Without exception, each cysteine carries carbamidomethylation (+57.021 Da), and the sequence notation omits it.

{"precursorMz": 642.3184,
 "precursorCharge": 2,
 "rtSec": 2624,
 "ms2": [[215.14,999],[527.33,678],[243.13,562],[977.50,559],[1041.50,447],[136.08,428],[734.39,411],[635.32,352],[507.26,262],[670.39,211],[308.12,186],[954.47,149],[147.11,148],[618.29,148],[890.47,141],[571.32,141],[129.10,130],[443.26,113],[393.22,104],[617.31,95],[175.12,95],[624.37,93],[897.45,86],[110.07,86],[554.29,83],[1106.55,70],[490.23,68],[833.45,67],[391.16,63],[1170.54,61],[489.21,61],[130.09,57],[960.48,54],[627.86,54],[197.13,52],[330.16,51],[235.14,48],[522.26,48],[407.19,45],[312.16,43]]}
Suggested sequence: LESGYVQNM[Oxidation]VK [0.99]
PTMs: oxidation on M9; Formula: C55H90N14O19S; Mass error: -0.4 ppm; Backbone bonds with an ion: 9 of 10; Observed mass: 1282.622 Da; Order taken from the database: M9-V10
Peak annotations: 147.11 y1 | 393.22 y3 | 507.26 y4 | 635.32 y5 | 734.39 y6 | 897.45 y7 | 954.47 y8 | 1041.50 y9 | 1170.54 y10 | 243.13 b2 | 330.16 b3 | 129.10 y1-H2O | 130.09 y1-NH3 | 443.26 y4-CH4SO | 490.23 y4-NH3 | 571.32 y5-CH4SO | 618.29 y5-NH3 | 670.39 y6-CH4SO | 833.45 y7-CH4SO | 890.47 y8-CH4SO | 977.50 y9-CH4SO | 1106.55 y10-CH4SO | 312.16 b3-H2O | 215.14 a2 | 308.12 int(SGY) | 407.19 int(SGYV) | 489.21 int(VQNM[Oxidation]) | 136.08 Y immonium

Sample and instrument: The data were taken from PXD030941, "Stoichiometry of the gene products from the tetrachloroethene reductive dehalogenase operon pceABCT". The biological source of the sample is Dehalobacter restrictus. Proteolytic enzyme: trypsin. The instrument in this experiment was Orbitrap Exploris 480; ions were fragmented by HCD.